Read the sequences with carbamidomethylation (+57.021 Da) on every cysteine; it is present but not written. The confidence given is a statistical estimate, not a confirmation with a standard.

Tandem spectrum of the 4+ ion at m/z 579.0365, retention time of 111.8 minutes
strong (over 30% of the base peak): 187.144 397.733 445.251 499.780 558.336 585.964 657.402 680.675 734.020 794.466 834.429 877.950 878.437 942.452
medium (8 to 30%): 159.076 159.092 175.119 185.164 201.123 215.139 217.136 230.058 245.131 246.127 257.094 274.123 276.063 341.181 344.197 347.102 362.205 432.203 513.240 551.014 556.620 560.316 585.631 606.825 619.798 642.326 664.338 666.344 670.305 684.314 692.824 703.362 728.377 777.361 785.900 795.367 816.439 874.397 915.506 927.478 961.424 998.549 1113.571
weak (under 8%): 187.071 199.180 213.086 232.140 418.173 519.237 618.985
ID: ICN(+0.98)AVSPDKDVDGFHVINVGR [very strong, 98%]
Modifications: deamidation on N3
Formula: C99H157N29O33S
Theoretical neutral mass: 2312.1219 Da
Error: -2.2 ppm
Explained intensity: 57%
Protein: Bifunctional methylenetetrahydrofolate dehydrogenase/cyclohydrolase, mitochondrial (MTHFD2, P13995)
Position in protein: 144-164
Species: Homo sapiens
Observed mass: 2312.117 Da
Fragment annotation: 558.336 is y5, 657.402 is y6, 680.675 is y19+++, 834.429 is y15++, 499.780 is y9++, 397.733 is y7++, 585.964 is y16+++ isotope, 734.020 is y20+++, 445.251 is y4, 877.950 is y16++, 794.466 is y7, 998.549 is y9, 347.102 is int(CN(+0.98)A), 642.326 is y18+++, 585.631 is y16+++, 274.123 is b2, 556.620 is y15+++, 927.478 is y17++, 1113.571 is y10, 670.305 is int(PDKDVD), 159.076 is int(N(+0.98)A-CO), 664.338 is y12++, 175.119 is y1, 246.127 is a2, 785.900 is y14++, 606.825 is y11++, 276.063 is int(CN(+0.98)), 341.181 is int(PDK), 213.086 is int(PD), 187.071 is int(N(+0.98)A), 232.140 is y2

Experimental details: The sample is from Homo sapiens. Recorded for this sample: strain: K562; treatment: none (nuclear proteome); extract: nuclear extract, FASP digest; method: label-free, SAX fractionation; fraction: SAX pH 6. Digestion protease: trypsin. The fragments were produced by HCD.